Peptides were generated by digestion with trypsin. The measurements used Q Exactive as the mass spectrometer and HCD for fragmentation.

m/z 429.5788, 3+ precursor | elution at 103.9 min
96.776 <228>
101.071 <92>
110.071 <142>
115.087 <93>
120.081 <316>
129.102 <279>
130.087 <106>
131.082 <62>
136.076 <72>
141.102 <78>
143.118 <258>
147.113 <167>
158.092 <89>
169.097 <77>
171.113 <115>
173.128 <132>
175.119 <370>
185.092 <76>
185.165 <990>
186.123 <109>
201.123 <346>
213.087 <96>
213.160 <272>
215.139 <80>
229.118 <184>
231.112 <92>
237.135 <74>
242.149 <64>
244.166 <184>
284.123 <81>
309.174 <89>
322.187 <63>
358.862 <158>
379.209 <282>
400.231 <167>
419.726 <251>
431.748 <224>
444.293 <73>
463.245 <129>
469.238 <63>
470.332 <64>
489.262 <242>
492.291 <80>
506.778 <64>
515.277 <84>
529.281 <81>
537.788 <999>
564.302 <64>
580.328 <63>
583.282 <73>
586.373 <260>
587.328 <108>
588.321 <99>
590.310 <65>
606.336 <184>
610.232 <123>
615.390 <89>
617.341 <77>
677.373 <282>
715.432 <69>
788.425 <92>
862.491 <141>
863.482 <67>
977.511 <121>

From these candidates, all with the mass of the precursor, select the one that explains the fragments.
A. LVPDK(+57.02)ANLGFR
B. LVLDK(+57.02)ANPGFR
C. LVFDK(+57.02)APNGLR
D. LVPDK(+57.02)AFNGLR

The answer is A. Matching b and y ions: 13 for A, 7 for B, 4 for C and 10 for D.

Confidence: 90%
Fragment ions: 120.081 is Imm-F; 143.118 is internal-LG-CO; 158.092 is y(1)-NH3; 171.113 is internal-LG; 175.119 is y(1); 185.092 is internal-PD-CO; 185.165 is a(2); 213.087 is internal-PD; 213.160 is b(2); 322.187 is y(2); 358.862 is y(9)^3+; 379.209 is y(3); 431.748 is y(7)^2+; 469.238 is internal-PDK(+57.02)A; 489.262 is y(8)^2+; 492.291 is y(4); 537.788 is y(9)^2+; 583.282 is internal-PDK(+57.02)AN; 587.328 is y(10)^2+; 606.336 is y(5); 677.373 is y(6); 862.491 is y(7); 977.511 is y(8)